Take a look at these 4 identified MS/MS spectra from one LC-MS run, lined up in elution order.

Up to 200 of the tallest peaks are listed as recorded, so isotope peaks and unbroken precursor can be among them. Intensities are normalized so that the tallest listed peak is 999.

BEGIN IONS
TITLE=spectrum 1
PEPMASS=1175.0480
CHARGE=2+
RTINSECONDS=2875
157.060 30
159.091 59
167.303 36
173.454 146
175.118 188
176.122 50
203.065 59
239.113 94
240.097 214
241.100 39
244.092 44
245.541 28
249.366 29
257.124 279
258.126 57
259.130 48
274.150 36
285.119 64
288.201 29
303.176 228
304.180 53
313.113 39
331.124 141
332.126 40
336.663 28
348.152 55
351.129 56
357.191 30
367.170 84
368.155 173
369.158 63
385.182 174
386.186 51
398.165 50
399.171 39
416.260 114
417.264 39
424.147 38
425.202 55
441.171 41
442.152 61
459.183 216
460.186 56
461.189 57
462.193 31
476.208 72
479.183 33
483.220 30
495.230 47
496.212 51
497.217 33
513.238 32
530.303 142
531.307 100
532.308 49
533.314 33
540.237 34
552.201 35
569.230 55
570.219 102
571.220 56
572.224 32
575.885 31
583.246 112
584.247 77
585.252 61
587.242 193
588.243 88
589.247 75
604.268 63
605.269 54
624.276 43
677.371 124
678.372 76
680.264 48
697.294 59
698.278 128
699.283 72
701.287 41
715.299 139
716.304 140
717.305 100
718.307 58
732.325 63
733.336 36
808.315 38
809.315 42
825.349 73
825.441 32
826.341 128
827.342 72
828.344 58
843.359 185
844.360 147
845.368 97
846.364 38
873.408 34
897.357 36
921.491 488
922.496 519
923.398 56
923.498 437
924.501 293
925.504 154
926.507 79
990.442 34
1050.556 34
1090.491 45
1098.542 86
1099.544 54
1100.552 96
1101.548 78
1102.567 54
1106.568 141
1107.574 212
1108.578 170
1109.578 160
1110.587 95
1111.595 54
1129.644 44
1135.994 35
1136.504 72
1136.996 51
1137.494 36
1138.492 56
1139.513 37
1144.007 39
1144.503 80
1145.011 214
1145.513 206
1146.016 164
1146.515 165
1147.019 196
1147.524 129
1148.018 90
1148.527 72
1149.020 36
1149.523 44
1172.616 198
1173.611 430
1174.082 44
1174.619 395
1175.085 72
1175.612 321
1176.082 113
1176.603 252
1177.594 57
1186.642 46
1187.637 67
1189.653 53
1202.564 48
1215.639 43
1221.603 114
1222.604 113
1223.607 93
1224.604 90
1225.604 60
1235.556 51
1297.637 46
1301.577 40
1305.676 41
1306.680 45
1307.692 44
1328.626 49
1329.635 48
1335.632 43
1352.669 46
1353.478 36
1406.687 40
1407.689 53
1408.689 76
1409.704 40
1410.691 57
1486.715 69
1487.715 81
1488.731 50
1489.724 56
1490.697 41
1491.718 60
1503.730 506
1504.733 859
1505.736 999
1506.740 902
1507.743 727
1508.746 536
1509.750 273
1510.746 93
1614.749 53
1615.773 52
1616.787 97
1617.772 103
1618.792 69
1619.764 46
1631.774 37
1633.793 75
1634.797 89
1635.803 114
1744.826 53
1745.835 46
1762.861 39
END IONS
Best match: SDQQQQQPGQDGQPFFNIQR picked at isotope +3 99%
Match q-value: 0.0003
Interpreted peaks: 175.118 y1, 176.122 y1 isotope, 203.065 b2, 303.176 y2, 304.180 y2 isotope, 313.113 b3-18, 331.124 b3, 332.126 b3 isotope, 385.182 int(QQQ), 386.186 int(QQQ) isotope, 398.165 int(PGQD), 416.260 y3, 417.264 y3 isotope, 441.171 b4-18, 442.152 b4-17, 459.183 b4, 460.186 b4 isotope, 513.238 int(QQQQ), 530.303 y4, 531.307 y4 isotope, 532.308 y4 2nd isotope, 533.314 y4 3rd isotope, 569.230 b5-18, 570.219 b5-17, 571.220 b5-17 isotope, 572.224 b5-17 2nd isotope, 583.246 int(PGQDGQ), 584.247 int(PGQDGQ) isotope, 585.252 int(PGQDGQ) 2nd isotope, 587.242 b5, 588.243 b5 isotope, 589.247 b5 2nd isotope, 677.371 y5, 678.372 y5 isotope, 697.294 b6-18, 698.278 b6-17, 699.283 b6-17 isotope, 715.299 b6, 716.304 b6 isotope, 717.305 b6 2nd isotope, 718.307 b6 3rd isotope, 825.349 b7-18, 843.359 b7, 844.360 b7 isotope, 845.368 b7 2nd isotope, 921.491 y7, 922.496 y7 isotope, 923.498 y7 2nd isotope, 924.501 y7 3rd isotope, 1106.568 y9, 1107.574 y9 isotope, 1108.578 y9 2nd isotope, 1109.578 y9 3rd isotope, 1221.603 y10, 1222.604 y10 isotope, 1223.607 y10 2nd isotope, 1224.604 y10 3rd isotope, 1406.687 y12, 1407.689 y12 isotope, 1408.689 y12 2nd isotope, 1409.704 y12 3rd isotope, 1486.715 y13-17, 1487.715 y13-17 isotope, 1488.731 y13-17 2nd isotope, 1489.724 y13-17 3rd isotope, 1503.730 y13, 1504.733 y13 isotope, 1505.736 y13 2nd isotope, 1506.740 y13 3rd isotope, 1614.749 y14-17, 1631.774 y14

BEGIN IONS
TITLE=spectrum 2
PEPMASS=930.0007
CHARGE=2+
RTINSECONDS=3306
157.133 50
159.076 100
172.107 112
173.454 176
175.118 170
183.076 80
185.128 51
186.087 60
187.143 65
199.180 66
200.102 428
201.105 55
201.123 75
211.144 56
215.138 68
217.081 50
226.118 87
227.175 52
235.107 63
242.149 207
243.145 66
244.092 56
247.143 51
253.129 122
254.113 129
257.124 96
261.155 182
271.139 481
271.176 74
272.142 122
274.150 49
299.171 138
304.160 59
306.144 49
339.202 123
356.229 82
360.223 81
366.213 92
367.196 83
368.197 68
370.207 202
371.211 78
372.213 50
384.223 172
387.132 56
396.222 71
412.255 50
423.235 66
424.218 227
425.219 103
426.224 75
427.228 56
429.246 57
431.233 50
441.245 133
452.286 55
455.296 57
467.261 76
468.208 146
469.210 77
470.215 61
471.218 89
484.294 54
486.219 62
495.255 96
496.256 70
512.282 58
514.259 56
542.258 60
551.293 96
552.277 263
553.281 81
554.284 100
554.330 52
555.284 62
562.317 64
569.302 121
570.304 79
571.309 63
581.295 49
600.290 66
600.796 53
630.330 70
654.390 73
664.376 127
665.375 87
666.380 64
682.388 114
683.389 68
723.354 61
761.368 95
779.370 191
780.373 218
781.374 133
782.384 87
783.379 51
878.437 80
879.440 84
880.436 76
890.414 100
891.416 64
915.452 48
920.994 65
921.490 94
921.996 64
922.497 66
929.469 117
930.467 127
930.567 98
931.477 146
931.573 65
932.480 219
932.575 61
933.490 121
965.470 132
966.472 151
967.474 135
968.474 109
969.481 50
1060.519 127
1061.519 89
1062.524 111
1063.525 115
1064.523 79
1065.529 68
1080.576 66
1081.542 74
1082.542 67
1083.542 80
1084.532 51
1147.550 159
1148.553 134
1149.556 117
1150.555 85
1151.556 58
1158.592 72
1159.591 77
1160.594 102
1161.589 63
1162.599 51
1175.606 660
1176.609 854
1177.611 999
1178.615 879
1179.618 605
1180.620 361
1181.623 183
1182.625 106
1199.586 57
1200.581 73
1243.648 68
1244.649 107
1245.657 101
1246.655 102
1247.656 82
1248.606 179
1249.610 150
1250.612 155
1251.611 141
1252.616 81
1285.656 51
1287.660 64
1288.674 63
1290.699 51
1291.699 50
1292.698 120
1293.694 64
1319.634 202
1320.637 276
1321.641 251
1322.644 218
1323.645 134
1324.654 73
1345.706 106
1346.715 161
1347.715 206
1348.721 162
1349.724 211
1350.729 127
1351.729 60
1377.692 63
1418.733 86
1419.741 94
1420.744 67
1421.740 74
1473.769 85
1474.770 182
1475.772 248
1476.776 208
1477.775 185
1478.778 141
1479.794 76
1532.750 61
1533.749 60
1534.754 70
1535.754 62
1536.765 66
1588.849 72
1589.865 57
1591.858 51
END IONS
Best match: QAALGAGLPLSVGC[+57.0215]TTVNK picked at isotope +2 99%
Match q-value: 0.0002
Interpreted peaks: 172.107 a2, 183.076 b2-17, 186.087 int(GAG), 200.102 b2, 201.105 b2 isotope, 242.149 int(ALG), 243.145 a3, 253.129 b3-18, 254.113 b3-17, 261.155 y2, 271.139 b3, 272.142 b3 isotope, 299.171 int(LGAG), 339.202 int(AGLP), 356.229 a4, 360.223 y3, 366.213 b4-18, 367.196 b4-17, 384.223 b4, 423.235 b5-18, 424.218 b5-17, 425.219 b5-17 isotope, 441.245 b5, 495.255 b6-17, 512.282 b6, 551.293 b7-18, 552.277 b7-17, 553.281 b7-17 isotope, 554.284 b7-17 2nd isotope, 555.284 b7-17 3rd isotope, 562.317 y5, 569.302 b7, 570.304 b7 isotope, 571.309 b7 2nd isotope, 654.390 a8, 664.376 b8-18, 665.375 b8-18 isotope, 666.380 b8-18 2nd isotope, 682.388 b8, 683.389 b8 isotope, 779.370 y7, 780.373 y7 isotope, 781.374 y7 2nd isotope, 782.384 y7 3rd isotope, 878.437 y8, 879.440 y8 isotope, 880.436 y8 2nd isotope, 965.470 y9, 966.472 y9 isotope, 967.474 y9 2nd isotope, 968.474 y9 3rd isotope, 1175.606 y11, 1176.609 y11 isotope, 1177.611 y11 2nd isotope, 1178.615 y11 3rd isotope, 1345.706 y13, 1346.715 y13 isotope, 1347.715 y13 2nd isotope, 1348.721 y13 3rd isotope, 1473.769 y15, 1474.770 y15 isotope, 1475.772 y15 2nd isotope, 1476.776 y15 3rd isotope

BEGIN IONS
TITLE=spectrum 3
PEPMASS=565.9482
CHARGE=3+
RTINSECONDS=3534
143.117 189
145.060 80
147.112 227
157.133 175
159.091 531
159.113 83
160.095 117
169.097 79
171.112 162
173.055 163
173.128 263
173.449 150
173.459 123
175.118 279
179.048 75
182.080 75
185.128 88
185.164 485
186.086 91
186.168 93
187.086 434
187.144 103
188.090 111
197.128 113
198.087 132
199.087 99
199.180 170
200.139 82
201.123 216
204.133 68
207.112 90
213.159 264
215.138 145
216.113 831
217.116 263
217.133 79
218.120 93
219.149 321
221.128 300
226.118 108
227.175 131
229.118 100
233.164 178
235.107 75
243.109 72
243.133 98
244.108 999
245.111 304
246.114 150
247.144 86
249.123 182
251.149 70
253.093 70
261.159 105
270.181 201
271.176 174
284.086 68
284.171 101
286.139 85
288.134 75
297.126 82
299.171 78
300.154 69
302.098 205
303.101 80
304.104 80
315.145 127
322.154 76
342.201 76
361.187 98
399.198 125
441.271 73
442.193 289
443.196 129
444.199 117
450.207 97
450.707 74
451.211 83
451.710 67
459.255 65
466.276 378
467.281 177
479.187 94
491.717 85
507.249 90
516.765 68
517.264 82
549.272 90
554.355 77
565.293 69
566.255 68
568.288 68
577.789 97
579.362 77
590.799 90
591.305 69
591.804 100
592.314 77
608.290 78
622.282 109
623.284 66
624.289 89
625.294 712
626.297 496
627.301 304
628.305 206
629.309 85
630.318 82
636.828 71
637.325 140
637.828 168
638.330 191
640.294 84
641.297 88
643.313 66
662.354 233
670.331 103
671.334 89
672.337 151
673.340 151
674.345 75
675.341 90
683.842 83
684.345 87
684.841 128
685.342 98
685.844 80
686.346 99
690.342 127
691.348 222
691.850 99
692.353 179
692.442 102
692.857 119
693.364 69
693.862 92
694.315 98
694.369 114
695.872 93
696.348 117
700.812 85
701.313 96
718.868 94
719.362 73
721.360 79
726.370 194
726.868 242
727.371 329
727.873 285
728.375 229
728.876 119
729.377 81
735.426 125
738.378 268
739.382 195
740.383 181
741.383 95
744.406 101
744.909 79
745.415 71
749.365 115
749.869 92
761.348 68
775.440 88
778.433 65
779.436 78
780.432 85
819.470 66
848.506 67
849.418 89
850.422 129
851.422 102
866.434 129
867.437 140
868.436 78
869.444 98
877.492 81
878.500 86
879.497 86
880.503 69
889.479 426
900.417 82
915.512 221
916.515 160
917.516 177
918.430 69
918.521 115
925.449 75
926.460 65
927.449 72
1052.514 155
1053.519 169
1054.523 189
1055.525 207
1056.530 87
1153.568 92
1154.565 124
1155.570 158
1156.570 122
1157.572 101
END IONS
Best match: GWAGGLTWQLPEHDK picked at isotope +1 99%
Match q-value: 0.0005
Interpreted peaks: 147.112 y1, 159.091 imm. W, 160.095 imm. W isotope, 186.086 int(AGG), 216.113 a2, 217.116 a2 isotope, 218.120 a2 2nd isotope, 244.108 b2, 245.111 b2 isotope, 299.171 int(AGGL), 315.145 b3, 399.198 y3, 479.187 int(PEHD), 625.294 y5, 626.297 y5 isotope, 627.301 y5 2nd isotope, 628.305 y5 3rd isotope, 643.313 b7, 726.370 y13^2, 726.868 y13^2 isotope, 727.371 y13^2 2nd isotope, 727.873 y13^2 3rd isotope, 738.378 y6, 739.382 y6 isotope, 740.383 y6 2nd isotope, 741.383 y6 3rd isotope, 866.434 y7, 867.437 y7 isotope, 868.436 y7 2nd isotope, 1052.514 y8, 1053.519 b10-17, 1054.523 b10-17 isotope, 1055.525 b10-17 2nd isotope, 1056.530 b10-17 3rd isotope, 1153.568 y9, 1154.565 y9 isotope, 1155.570 y9 2nd isotope, 1156.570 y9 3rd isotope

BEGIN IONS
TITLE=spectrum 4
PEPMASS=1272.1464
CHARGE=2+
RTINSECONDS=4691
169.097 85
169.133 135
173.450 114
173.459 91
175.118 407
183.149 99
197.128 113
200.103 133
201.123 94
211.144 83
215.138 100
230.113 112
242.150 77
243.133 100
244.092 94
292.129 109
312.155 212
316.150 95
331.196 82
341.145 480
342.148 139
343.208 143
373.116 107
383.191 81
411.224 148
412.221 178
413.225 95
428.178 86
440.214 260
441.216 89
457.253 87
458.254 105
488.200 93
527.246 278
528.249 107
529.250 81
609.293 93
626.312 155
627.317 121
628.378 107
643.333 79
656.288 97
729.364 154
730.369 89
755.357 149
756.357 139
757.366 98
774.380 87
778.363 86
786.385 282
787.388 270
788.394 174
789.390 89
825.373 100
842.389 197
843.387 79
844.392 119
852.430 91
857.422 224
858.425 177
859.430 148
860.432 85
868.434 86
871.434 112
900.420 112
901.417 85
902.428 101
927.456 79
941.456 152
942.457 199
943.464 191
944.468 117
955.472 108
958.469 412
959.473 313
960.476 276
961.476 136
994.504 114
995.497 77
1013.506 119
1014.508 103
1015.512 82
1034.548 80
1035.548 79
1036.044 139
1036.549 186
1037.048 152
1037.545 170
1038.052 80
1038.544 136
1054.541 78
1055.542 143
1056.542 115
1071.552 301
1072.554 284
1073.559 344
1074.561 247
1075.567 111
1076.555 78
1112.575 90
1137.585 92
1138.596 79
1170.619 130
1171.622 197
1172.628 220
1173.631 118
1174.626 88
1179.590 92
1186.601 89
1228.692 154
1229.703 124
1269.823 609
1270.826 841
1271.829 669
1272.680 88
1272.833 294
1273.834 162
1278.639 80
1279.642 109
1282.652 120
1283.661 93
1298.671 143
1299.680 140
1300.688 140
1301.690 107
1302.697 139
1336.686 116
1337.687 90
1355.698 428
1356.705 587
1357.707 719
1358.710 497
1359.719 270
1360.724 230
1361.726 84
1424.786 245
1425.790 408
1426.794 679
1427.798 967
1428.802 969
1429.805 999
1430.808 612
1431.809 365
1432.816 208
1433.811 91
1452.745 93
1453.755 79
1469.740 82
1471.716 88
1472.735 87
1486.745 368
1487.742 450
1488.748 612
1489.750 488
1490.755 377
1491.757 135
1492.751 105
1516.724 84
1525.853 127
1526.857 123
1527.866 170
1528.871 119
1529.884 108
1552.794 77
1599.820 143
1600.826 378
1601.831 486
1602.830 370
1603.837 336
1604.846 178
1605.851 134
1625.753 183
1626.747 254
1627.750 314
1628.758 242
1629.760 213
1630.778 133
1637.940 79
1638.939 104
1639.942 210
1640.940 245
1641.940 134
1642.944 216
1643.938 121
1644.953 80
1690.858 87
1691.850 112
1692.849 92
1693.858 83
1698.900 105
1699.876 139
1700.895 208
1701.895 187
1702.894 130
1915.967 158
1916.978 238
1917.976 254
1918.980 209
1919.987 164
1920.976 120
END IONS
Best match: VAP[+15.9949]DQVSEVIMGQVLTAGSGQNPAR picked at isotope +3 99%
Interpreted peaks: 175.118 y1, 343.208 y3, 457.253 y4, 527.246 b5, 528.249 b5 isotope, 529.250 b5 2nd isotope, 609.293 b6-17, 626.312 b6, 627.317 b6 isotope, 729.364 y7, 730.369 y7 isotope, 786.385 y8, 787.388 y8 isotope, 788.394 y8 2nd isotope, 842.389 b8, 843.387 b8 isotope, 844.392 b8 2nd isotope, 857.422 y9, 858.425 y9 isotope, 859.430 y9 2nd isotope, 860.432 y9 3rd isotope, 941.456 b9, 942.457 b9 isotope, 943.464 b9 2nd isotope, 944.468 b9 3rd isotope, 958.469 y10, 959.473 y10 isotope, 960.476 y10 2nd isotope, 961.476 y10 3rd isotope, 1054.541 b10, 1055.542 b10 isotope, 1056.542 b10 2nd isotope, 1071.552 y11, 1072.554 y11 isotope, 1073.559 y11 2nd isotope, 1074.561 y11 3rd isotope, 1170.619 y12, 1171.622 y12 isotope, 1172.628 y12 2nd isotope, 1173.631 y12 3rd isotope, 1298.671 y13, 1299.680 y13 isotope, 1300.688 y13 2nd isotope, 1301.690 y13 3rd isotope, 1355.698 y14, 1356.705 y14 isotope, 1357.707 y14 2nd isotope, 1358.710 y14 3rd isotope, 1469.740 b14, 1486.745 y15, 1487.742 y15 isotope, 1488.748 y15 2nd isotope, 1489.750 y15 3rd isotope, 1599.820 y16, 1600.826 y16 isotope, 1601.831 y16 2nd isotope, 1602.830 y16 3rd isotope, 1698.900 y17

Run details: Digestion enzyme: trypsin. The measurements used Orbitrap Fusion as the mass spectrometer and HCD for fragmentation.